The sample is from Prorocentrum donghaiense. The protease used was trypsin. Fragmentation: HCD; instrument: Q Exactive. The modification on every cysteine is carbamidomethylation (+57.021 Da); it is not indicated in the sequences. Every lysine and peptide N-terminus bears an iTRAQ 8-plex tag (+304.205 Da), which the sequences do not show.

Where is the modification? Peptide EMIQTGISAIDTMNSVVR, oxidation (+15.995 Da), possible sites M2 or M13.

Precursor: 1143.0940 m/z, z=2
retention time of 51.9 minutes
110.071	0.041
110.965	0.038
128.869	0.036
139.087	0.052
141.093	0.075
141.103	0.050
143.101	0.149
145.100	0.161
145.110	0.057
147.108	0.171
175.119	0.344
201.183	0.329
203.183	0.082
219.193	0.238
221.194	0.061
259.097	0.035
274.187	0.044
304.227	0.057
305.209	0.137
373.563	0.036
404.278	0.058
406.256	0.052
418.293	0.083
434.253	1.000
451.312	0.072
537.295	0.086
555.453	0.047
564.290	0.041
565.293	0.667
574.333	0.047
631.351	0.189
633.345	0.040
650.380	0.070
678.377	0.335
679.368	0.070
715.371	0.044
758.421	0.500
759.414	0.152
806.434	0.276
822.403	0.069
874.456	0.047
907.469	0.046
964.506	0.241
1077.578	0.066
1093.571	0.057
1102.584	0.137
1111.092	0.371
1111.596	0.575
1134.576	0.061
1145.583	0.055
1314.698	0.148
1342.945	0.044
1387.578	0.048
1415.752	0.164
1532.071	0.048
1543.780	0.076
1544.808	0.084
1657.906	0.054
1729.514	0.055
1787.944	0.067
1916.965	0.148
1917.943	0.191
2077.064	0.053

Site assignment: M13 (EMIQTGISAIDTM[+15.9949]NSVVR). The ion evidence from b_2 at 565.293, b_3 at 678.377 and b_6 at 964.506 matches a modified M13 and not a modification on M2.

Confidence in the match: 99%
Labelled peaks:
ion	m/z
y_1	175.119
y_2	274.187
y_5	574.333
y_7	822.403
b_1	434.253
b_2	565.293
b_3	678.377
b_4	806.434
b_5	907.469
b_6	964.506
b_7	1077.578
y_13-CH4SO	1314.698
a_1	406.256
a_2	537.295
a_3	650.380
parent-CH4SO^2+	1111.092
parent-NH3^2+	1134.576
whole tag	305.209
parent-CH4SO^2+ isotope	1111.596